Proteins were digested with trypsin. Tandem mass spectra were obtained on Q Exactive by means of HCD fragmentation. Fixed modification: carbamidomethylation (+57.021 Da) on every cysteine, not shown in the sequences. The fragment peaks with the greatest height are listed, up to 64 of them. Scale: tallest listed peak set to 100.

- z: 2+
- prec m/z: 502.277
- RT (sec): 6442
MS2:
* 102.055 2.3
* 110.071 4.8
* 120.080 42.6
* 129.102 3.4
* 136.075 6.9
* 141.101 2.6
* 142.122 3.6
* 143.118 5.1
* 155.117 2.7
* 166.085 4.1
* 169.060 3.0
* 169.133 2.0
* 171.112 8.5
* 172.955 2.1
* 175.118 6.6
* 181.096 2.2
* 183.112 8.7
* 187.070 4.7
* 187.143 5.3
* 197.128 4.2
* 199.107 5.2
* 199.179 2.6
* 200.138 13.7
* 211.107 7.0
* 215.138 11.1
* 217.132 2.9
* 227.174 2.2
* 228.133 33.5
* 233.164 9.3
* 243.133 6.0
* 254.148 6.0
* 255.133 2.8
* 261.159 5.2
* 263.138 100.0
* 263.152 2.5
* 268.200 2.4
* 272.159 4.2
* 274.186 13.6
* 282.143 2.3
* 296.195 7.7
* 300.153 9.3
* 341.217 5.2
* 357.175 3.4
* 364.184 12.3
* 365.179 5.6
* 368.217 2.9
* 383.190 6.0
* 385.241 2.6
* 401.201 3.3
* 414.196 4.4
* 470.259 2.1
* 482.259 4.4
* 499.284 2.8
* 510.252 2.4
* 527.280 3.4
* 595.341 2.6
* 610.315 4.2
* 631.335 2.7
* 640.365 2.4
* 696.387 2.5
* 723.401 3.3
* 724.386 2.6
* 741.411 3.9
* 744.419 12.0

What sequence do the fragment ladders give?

The precursor ion (m/z 502.277, charge 2+) has a neutral mass of 1002.539 Da.

y ladder, starting at 19.018 for water plus a proton, read from the C-terminus:
y1 166.085: +147.067 = F
y2 263.138: +97.053 = P
y3 364.184: +101.046 = T
Last y ion to whole peptide (MH+): 639.36 = residues left unassigned

b ions: N-terminus first, starting mass one proton (1.007):
b2 228.133: +227.126 = maybe A + R, or L/I + N, or Q + V; order not shown
b3 341.217: +113.084 = L/I
b4 470.259: +129.042 = E
b5 527.280: +57.021 = G
b6 640.365: +113.085 = L/I
b7 741.411: +101.046 = T
The last b ion falls 244.13 short of MH+ minus water, which corresponds to maybe F + P, or L/I + M; order not shown

Partial sequence: <gap 227.126>LEGLTPF. Any L could be I.

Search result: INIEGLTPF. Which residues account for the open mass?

IN weighs 227.127, for the gap of 227.126.
The peptide's calculated mass is 1002.539 Da.

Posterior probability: 99%
Annotated peaks: y2 at 263.138 | immonium F at 120.080 | b2 at 228.133 | a2 at 200.138 | y3 at 364.184 | int LT at 215.138 | int IEG at 300.153 | int GL at 171.112 | b2-NH3 at 211.107 | int GLT-H2O at 254.148 | int IE at 243.133 | int LT-CO at 187.143 | b3 at 341.217 | int TP at 199.107 | int GL-CO at 143.118 | int EG at 187.070 | int NIEG at 414.196 | int LT-H2O at 197.128 | int GLT at 272.159 | y1 at 166.085 | b7 at 741.411 | b5 at 527.280 | int NIE at 357.175 | int EGLT at 401.201 | b7-H2O at 723.401 | int EG-H2O at 169.060 | a5 at 499.284 | b7-NH3 at 724.386 | b6 at 640.365 | b5-NH3 at 510.252 | immonium E at 102.055 | int IEG-H2O at 282.143 | int TP-H2O at 181.096 | b4 at 470.259